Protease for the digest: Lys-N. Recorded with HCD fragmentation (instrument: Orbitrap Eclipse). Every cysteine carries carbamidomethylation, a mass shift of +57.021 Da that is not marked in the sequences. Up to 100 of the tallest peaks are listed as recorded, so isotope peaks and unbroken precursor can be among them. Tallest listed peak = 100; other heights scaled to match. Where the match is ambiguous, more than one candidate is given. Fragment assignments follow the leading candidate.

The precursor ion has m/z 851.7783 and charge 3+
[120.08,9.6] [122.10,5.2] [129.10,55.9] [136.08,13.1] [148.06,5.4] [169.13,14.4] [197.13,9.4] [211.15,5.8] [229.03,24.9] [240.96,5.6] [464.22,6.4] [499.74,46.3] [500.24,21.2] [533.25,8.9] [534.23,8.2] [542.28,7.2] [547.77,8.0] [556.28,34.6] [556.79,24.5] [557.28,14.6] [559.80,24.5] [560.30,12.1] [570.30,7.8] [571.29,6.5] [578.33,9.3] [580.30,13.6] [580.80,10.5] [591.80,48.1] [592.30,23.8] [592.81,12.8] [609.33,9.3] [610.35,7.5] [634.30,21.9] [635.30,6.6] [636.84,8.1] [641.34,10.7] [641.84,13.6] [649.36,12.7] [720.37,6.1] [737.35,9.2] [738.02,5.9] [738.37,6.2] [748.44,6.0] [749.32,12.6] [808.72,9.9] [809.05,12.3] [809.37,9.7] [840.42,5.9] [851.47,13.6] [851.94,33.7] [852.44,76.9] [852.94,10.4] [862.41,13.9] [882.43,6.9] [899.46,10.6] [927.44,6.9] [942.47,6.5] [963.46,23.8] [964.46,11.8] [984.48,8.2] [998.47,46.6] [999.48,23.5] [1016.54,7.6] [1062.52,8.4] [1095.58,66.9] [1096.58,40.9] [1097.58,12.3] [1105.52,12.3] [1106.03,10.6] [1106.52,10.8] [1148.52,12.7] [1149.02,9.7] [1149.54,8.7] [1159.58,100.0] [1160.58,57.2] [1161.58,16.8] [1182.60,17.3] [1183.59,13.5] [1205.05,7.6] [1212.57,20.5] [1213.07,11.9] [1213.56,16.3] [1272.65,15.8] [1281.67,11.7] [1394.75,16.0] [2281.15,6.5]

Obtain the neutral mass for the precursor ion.
Multiplying (m/z − 1.00728) by 3 gives a neutral mass of 2552.313 Da.

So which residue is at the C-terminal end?
Arginine, written R.

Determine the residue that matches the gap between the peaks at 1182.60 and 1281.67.
The separation is 99.07, consistent with valine (V) at residue mass 99.07.

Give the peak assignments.
mz,ion
533.25,y4
634.30,y5
749.32,y6
862.41,y7
963.46,y8
1062.52,y9
1159.58,y10
580.30,y10 2+
1272.65,y11
636.84,y11 2+
534.23,b5
927.44,b10
464.22,b10 2+
998.47,b11
499.74,b11 2+
556.28,b12 2+
1182.60,b13
591.80,b13 2+
1281.67,b14
641.34,b14 2+
1394.75,b15
570.30,y5-CH4SO
899.46,y8-CH4SO
1095.58,y10-CH4SO
571.29,y10-H2O 2+
547.77,b12-NH3 2+
169.13,internal PV-CO
197.13,internal PV
211.15,internal LP
500.24,b11 2+ iso1
556.79,b12 2+ iso1
557.28,b12 2+ iso2
580.80,y10 2+ iso1
592.30,b13 2+ iso1
592.81,b13 2+ iso2
635.30,y5 iso1
641.84,b14 2+ iso1
964.46,y8 iso1
1096.58,y10-CH4SO iso1
1097.58,y10-CH4SO iso2
1160.58,y10 iso1
1161.58,y10 iso2

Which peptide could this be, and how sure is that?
{"KNSGM[+15.9949]PPGAAAIAVLPVTLDTPM[+15.9949]NR": "99%"}

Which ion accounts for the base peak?
For m/z 1159.58, the assignment is y10: the last 10 residues (PVTLDTPMNR), charge 1+.